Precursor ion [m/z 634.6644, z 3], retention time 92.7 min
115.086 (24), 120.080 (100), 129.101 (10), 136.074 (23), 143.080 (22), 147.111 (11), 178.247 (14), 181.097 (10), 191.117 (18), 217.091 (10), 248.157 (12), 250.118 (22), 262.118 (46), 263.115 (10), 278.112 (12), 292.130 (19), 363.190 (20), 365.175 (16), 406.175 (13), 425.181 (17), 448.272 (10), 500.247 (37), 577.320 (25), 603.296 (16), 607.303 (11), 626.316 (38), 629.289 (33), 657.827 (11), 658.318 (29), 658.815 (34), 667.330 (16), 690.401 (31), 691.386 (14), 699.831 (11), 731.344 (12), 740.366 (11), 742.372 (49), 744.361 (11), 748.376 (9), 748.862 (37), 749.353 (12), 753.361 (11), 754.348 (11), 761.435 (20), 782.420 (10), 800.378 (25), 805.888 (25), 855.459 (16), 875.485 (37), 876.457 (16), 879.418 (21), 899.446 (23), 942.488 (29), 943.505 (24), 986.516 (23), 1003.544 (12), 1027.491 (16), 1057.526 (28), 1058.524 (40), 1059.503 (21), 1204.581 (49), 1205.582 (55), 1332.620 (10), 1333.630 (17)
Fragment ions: 120.080 (immonium F); 129.101 (y1-H2O+); 147.111 (y1+); 248.157 (y2+); 365.175 (b6++); 448.272 (y4+); 577.320 (y5+); 690.401 (y6+); 761.435 (y7+); 800.378 (b7+); 875.485 (y8+); 899.446 (b8+); 986.516 (y9-NH3+); 1003.544 (y9+); 1027.491 (b9+)
Candidates, best first:
1. FPM(ox)HVTAVQNAIESITK, probability 0.99
PTMs: oxidation on M3
Monoisotopic mass: 1900.9717 Da
Error: -0.2 ppm
Intensity explained: 26%
Backbone bonds with an ion: 10 of 16
Residues whose order the peaks leave open: F1-T6, S14-I15

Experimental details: Sample details: organism: Saccharomyces cerevisiae. Cleaved with trypsin. Fragmentation mode: HCD.